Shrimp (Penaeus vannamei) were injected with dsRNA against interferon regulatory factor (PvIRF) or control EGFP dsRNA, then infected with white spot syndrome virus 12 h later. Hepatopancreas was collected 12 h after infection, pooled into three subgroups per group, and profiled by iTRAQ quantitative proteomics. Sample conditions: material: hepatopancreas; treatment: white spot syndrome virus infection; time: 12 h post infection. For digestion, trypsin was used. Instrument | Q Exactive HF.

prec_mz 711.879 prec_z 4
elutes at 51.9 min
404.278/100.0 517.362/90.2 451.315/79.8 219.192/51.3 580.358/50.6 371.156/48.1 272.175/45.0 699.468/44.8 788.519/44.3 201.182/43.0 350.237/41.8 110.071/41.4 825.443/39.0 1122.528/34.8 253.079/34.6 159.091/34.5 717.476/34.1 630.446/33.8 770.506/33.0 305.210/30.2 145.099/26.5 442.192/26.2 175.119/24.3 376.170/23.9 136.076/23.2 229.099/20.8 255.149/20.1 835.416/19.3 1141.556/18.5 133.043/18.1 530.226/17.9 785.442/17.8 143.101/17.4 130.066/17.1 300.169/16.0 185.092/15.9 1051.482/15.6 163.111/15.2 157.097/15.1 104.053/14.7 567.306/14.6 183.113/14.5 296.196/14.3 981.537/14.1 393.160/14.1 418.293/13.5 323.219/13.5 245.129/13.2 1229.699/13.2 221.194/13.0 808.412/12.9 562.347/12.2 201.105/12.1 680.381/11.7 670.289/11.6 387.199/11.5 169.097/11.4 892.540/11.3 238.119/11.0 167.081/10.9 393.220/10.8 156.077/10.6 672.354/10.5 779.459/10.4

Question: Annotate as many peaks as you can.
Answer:
104.05  imm. M
133.04  imm. C(cam)
157.10  internal GV
167.08  internal PS-H2O
169.10  internal AP
185.09  internal PS
201.11  internal PM-CO
229.10  internal PM
305.21  cleaved tag
371.16  internal PSAD
376.17  internal PMF
404.28  b1
442.19  internal PSADA
451.32  y1
517.36  b2
562.35  y2-H2O
580.36  y2
630.45  b3
699.47  b4-H2O
717.48  b4
770.51  b5-H2O
788.52  b5
825.44  y4
981.54  y6
1141.56  y7
1229.70  b10

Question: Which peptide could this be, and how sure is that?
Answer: [iTRAQ8plex]-VIISAPSADAPMFVC[Carbamidomethyl]GVNMEK[iTRAQ8plex]
ID confidence: near certain

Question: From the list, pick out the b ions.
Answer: b1, b2, b3, b4, b5 and b10.

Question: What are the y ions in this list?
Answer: y1, y2, y4, y6 and y7.

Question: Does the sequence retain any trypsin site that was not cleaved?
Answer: No, none.